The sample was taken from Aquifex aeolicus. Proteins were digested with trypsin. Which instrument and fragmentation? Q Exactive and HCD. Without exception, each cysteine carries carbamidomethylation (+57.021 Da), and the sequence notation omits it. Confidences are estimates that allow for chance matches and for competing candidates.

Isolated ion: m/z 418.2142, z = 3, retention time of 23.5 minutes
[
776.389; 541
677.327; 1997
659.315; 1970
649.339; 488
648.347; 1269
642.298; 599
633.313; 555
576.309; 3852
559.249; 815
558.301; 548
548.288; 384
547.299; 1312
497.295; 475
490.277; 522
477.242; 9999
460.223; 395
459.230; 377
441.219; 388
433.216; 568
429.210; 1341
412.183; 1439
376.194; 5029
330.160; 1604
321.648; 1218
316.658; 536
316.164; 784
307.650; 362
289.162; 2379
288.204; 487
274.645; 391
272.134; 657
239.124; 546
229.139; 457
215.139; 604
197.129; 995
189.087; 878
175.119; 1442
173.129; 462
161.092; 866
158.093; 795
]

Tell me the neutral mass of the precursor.
1251.621 Da, i.e. (m/z − 1.00728) × 3.

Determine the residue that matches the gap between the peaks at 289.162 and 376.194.
The gap comes to 87.032. The residue that fits is serine (S), residue mass 87.032.

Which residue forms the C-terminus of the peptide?
R = arginine.

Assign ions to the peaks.
175.12: y1, 289.16: y3, 376.19: y4, 477.24: y5, 239.12: y5^2+, 576.31: y6, 429.21: b4, 677.33: b6, 776.39: b7, 158.09: y1-NH3, 272.13: y3-NH3, 459.23: y5-H2O, 558.30: y6-H2O, 412.18: b4-NH3, 559.25: b5-NH3, 659.32: b6-H2O, 330.16: b6-H2O^2+, 161.09: TS-CO internal, 189.09: TS internal

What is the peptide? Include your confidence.
KEGNFTVTSGGR 99%

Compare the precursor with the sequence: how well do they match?
The error is 0.0 ppm, given a calculated m/z of 418.2142.